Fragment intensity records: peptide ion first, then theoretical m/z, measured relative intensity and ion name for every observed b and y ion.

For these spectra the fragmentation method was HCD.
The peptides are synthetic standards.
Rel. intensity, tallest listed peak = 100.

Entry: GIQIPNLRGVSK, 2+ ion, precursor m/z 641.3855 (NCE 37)
147.113 | 3 y_1
171.113 | 21 b_2
234.145 | 4 y_2
299.171 | 46 b_3
390.235 | 2 y_4
435.761 | 10 y_8^2
546.336 | 2 y_5
659.420 | 2 y_6
773.463 | 4 y_7
870.516 | 100 y_8
983.600 | 15 y_9
1111.658 | 6 y_10

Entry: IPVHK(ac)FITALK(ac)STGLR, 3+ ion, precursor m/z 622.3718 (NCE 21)
288.203 | 10 y_2
345.224 | 21 y_3
382.726 | 9 b_6^2
408.751 | 41 y_7^2
444.269 | 10 y_8^2
446.272 | 26 y_4
489.792 | 23 b_8^2
494.793 | 34 y_9^2
525.311 | 44 b_9^2
533.304 | 100 y_5
581.853 | 10 b_10^2
666.906 | 41 b_11^2
703.410 | 61 y_6
710.422 | 13 b_12^2
816.494 | 33 y_7
877.529 | 23 b_7
887.531 | 23 y_8
988.579 | 23 y_9
1049.614 | 9 b_9

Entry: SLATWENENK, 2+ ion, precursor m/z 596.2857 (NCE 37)
147.113 | 6 y_1
201.123 | 100 b_2
261.156 | 29 y_2
272.160 | 17 b_3
373.208 | 2 b_4
390.198 | 8 y_3
410.185 | 2 y_6^2
504.241 | 33 y_4
633.284 | 31 y_5
819.363 | 24 y_6
920.411 | 18 y_7
991.448 | 20 y_8

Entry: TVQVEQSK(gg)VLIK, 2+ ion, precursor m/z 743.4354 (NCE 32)
147.113 | 35 y_1
201.123 | 47 b_2
260.197 | 25 y_2
329.182 | 82 b_3
373.281 | 23 y_3
428.250 | 16 b_4
472.349 | 20 y_4
557.293 | 8 b_5
579.348 | 3 y_9^2
643.377 | 4 y_10^2
670.383 | 6 b_11^2
714.487 | 13 y_5
801.519 | 41 y_6
929.578 | 37 y_7
1058.620 | 100 y_8
1113.590 | 3 b_9
1157.689 | 71 y_9
1285.747 | 29 y_10